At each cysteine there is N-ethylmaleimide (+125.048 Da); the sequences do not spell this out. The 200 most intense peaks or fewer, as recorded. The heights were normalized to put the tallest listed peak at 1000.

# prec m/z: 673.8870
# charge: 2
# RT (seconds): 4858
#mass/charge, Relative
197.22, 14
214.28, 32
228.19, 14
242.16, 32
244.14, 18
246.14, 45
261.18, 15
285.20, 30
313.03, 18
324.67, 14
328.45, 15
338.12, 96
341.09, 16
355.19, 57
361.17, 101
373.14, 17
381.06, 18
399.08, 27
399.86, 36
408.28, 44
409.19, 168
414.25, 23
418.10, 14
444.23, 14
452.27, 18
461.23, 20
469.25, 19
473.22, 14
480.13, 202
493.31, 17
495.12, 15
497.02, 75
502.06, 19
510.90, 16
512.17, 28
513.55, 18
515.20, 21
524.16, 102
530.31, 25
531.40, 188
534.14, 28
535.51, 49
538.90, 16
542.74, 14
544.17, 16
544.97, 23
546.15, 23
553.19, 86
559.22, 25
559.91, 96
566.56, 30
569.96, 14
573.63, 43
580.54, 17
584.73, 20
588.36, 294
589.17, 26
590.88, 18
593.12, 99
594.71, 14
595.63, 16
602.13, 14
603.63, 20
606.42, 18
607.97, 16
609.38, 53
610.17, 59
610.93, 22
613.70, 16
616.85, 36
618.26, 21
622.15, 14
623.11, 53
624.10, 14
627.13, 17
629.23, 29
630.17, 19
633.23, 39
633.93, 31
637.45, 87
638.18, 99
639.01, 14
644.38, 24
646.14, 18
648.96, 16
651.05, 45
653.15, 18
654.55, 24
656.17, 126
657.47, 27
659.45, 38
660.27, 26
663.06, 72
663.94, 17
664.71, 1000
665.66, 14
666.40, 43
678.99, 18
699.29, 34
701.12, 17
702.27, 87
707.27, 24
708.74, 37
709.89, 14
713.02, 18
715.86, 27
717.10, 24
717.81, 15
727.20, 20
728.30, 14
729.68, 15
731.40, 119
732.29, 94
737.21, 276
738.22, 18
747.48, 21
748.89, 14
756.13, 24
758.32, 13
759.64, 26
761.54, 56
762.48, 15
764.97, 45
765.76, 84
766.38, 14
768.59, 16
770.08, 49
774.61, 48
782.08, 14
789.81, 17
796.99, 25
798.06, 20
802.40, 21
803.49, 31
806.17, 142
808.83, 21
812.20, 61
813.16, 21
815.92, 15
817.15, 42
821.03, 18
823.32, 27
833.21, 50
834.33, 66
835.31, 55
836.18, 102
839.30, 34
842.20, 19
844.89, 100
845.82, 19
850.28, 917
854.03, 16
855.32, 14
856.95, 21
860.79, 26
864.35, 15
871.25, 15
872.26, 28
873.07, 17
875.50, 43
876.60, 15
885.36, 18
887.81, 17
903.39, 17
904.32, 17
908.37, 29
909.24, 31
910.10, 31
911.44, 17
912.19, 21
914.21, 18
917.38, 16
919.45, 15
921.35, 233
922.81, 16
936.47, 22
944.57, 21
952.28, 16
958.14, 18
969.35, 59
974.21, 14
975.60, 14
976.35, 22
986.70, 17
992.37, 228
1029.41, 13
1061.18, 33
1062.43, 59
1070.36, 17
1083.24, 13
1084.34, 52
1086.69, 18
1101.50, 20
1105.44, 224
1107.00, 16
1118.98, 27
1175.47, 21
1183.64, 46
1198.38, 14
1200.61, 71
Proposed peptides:
1. QILAALNVYDVK (prob. 99%)
PTMs: none
Elemental formula: C62H103N15O18
Calculated monoisotopic mass: 1345.7606 Da
Precursor error: -0.8 ppm
Matched intensity: 40%
Precursor neutral mass: 1345.759 Da
Interpreted peaks: y2 at 246.14, y3 at 361.17, y4 at 524.16, y5 at 623.11, y6 at 737.21, y7 at 850.28, y8 at 921.35, y9 at 992.37, y10 at 1105.44, y10²⁺ at 553.19, b8 at 823.32, b10 at 1101.50, b3-NH3 at 338.12, b4-NH3 at 409.19, b5-NH3 at 480.13, b7-NH3 at 707.27, b9-NH3 at 969.35, precursor-H2O²⁺ at 664.71, y5 isotope at 624.10, y6 isotope at 738.22

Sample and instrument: For digestion, trypsin was used. The fragmentation method was CID, and the measurements were made on Orbitrap Fusion Lumos. MS2 resolution: low (0.5 m/z tolerance).